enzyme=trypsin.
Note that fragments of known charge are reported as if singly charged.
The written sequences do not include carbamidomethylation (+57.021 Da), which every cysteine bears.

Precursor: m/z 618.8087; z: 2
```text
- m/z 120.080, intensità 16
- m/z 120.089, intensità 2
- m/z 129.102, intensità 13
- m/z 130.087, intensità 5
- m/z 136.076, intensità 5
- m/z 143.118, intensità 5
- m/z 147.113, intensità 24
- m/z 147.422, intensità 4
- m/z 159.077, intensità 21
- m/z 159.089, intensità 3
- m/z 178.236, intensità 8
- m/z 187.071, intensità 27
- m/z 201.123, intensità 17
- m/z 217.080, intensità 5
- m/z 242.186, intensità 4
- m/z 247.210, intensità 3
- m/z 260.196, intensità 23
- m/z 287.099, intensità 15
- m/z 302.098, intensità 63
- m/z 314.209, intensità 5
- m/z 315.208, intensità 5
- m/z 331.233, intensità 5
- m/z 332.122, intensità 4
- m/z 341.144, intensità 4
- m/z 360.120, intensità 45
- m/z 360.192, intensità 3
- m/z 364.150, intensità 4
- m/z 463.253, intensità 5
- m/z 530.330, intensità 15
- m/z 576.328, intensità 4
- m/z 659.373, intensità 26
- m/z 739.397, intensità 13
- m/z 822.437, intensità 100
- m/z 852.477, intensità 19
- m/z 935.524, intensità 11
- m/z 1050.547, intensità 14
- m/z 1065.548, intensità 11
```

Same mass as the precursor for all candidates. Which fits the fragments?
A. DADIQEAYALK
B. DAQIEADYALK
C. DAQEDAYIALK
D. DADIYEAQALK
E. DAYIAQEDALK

Result: D, DADIYEAQALK.

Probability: 0.99
Assigned peaks:
y1-18 129.102
y1-17 130.087
Y immonium 136.076
y1 147.113
a2 159.077
b2 187.071
y2-18 242.186
y2 260.196
b3 302.098
y3-17 314.209
y3 331.233
YEA internal 364.150
y5 530.330
y6 659.373
y7 822.437
y8 935.524
y9 1050.547